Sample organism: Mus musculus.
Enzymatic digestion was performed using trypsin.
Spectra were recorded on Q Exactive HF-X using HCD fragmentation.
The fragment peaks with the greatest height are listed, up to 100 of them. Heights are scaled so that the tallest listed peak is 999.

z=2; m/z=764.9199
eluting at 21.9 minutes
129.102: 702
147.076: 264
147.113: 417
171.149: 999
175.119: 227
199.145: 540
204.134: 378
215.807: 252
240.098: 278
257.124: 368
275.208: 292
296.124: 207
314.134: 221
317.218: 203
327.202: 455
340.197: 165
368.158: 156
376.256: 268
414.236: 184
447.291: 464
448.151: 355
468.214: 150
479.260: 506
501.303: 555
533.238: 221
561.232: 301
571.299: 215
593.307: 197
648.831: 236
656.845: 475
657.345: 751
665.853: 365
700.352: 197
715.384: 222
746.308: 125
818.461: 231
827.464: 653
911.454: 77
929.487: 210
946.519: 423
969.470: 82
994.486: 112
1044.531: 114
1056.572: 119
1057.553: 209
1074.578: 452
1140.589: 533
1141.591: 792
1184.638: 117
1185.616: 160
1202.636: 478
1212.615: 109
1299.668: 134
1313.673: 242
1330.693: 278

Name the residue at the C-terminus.
It is lysine (K).

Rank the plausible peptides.
VVQQQQEEIATKK (confident, 99%)

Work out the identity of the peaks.
147.113 -> y1; 275.208 -> y2; 376.256 -> y3; 447.291 -> y4; 818.461 -> y7; 946.519 -> y8; 1074.578 -> y9; 1202.636 -> y10; 1330.693 -> y11; 665.853 -> y11 2+; 715.384 -> y12 2+; 199.145 -> b2; 327.202 -> b3; 969.470 -> b8; 129.102 -> y1-H2O; 929.487 -> y8-NH3; 1056.572 -> y9-H2O; 1057.553 -> y9-NH3; 1185.616 -> y10-NH3; 593.307 -> y10-NH3 2+; 1313.673 -> y11-NH3; 656.845 -> y11-H2O 2+; 171.149 -> a2; 257.124 -> QQ internal; 657.345 -> y11-H2O 2+ isotope

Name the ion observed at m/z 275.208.
The peak at m/z 275.208 comes from y2, that is, the last 2 residues (KK), charge 1+.

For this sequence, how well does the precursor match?
Since the calculated m/z is 764.9201, the error works out to -0.3 ppm.

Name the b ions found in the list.
b2, b3 and b8.

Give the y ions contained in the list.
y1, y2, y3, y4, y7, y8, y9, y10, y11 and y12.